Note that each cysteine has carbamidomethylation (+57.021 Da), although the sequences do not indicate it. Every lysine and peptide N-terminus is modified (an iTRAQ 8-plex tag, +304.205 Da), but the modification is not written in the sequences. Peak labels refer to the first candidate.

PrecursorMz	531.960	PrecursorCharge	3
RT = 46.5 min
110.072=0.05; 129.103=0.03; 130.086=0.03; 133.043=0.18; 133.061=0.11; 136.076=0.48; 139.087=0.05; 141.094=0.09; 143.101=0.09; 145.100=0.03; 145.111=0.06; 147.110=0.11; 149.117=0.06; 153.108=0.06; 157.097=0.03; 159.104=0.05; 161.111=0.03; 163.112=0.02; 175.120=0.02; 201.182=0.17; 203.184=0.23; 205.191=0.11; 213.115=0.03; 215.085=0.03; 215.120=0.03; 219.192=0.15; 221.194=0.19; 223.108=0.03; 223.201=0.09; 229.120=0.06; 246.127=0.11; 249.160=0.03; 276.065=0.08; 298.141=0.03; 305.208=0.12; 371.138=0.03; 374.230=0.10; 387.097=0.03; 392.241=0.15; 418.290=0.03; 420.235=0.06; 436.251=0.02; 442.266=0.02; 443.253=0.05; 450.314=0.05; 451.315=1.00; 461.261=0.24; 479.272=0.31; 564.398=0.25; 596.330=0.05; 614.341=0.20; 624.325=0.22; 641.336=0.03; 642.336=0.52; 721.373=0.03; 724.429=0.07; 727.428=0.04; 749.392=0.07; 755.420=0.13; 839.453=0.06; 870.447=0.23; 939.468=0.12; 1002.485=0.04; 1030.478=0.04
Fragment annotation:
y1	451.315
b3	642.336
imm Y	136.076
b2	479.272
y2	564.398
b2-H2O	461.261
b5	870.447
b3-H2O	624.325
a3	614.341
imm C(cam)	133.043
b1	392.241
b4	755.420
tag ion	305.208
internal-DC	276.065
y3	724.429
y4	839.453
y4^2+	420.235
b6	1030.478
a4	727.428
a6	1002.485
Call: SSYLDCIK
Chance of being right: 0.99
Theoretical neutral mass: 1592.8694 Da | Matched intensity: 61% | Bonds covered: 7 of 7 | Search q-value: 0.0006

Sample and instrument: Sample source (organism): Sus scrofa domesticus. Weaned piglets were fed a control diet (1.31% lysine), a lysine-deficient diet (0.83%), or a lysine-deficient diet followed by rescue with the control level, to test whether satellite cells and the mTORC1 pathway mediate lysine-driven muscle growth. Longissimus dorsi muscle from day 28 was analysed by 8-plex iTRAQ proteomics, with the three diet groups multiplexed in each run. Proteins were proteolysed with trypsin. Spectra from Orbitrap Fusion, fragmentation method HCD.